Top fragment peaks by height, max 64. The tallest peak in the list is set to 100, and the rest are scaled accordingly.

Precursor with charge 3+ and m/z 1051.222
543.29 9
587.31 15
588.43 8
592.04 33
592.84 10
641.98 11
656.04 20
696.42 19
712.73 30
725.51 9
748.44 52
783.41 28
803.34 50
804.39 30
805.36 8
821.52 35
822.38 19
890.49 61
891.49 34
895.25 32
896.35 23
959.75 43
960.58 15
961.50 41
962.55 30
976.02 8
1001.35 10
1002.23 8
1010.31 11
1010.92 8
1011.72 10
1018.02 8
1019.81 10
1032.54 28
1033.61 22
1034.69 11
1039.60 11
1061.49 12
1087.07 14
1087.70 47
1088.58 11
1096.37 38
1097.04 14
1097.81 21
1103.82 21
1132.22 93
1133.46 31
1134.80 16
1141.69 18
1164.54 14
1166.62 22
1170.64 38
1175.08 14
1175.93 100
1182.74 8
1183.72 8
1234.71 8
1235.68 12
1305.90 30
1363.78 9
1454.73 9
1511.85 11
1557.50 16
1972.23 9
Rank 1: (tmt)-K(tmt)PGQTPDGALAFFETTAASPYPAEAR [0.99]
Share of listed intensity explained: 44%
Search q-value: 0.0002
Species: Paratrimastix pyriformis
Peak labels:
543.29 9 y5
587.31 15 b1
588.43 8 unknown
592.04 33 b7++
592.84 10 unknown
641.98 11 unknown
656.04 20 b9++
696.42 19 unknown
712.73 30 b10++
725.51 9 unknown
748.44 52 unknown
783.41 28 unknown
803.34 50 y7
804.39 30 y7 iso1
805.36 8 unknown
821.52 35 b12++
822.38 19 unknown
890.49 61 y8
891.49 34 y8 iso1
895.25 32 b13++
896.35 23 unknown
959.75 43 b14++
960.58 15 unknown
961.50 41 y9
962.55 30 y9 iso1
976.02 8 unknown
1001.35 10 unknown
1002.23 8 unknown
1010.31 11 b15++
1010.92 8 unknown
1011.72 10 unknown
1018.02 8 unknown
1019.81 10 unknown
1032.54 28 y10
1033.61 22 y10 iso1
1034.69 11 unknown
1039.60 11 unknown
1061.49 12 unknown
1087.07 14 b17-H2O++
1087.70 47 unknown
1088.58 11 unknown
1096.37 38 b17++
1097.04 14 unknown
1097.81 21 unknown
1103.82 21 unknown
1132.22 93 unknown
1133.46 31 unknown
1134.80 16 unknown
1141.69 18 unknown
1164.54 14 unknown
1166.62 22 b19-NH3++ or b19-H2O++
1170.64 38 unknown
1175.08 14 b19++
1175.93 100 unknown
1182.74 8 b7
1183.72 8 unknown
1234.71 8 y12 or y24++
1235.68 12 unknown
1305.90 30 unknown
1363.78 9 y13
1454.73 9 unknown
1511.85 11 unknown
1557.50 16 unknown
1972.23 9 unknown

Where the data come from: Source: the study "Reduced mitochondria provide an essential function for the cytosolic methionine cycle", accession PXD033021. organism=Paratrimastix pyriformis. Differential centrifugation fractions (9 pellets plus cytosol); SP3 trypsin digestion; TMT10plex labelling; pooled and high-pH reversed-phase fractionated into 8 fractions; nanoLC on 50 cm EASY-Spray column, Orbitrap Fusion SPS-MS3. Sample details: material: cells; tmt channels: differential centrifugation subcellular fractions (LOPIT). Enzymatic digestion was performed using trypsin. Acquisition details: instrument Orbitrap Fusion, fragmentation CID. Fragment masses are of low resolution, good to about 0.5 m/z.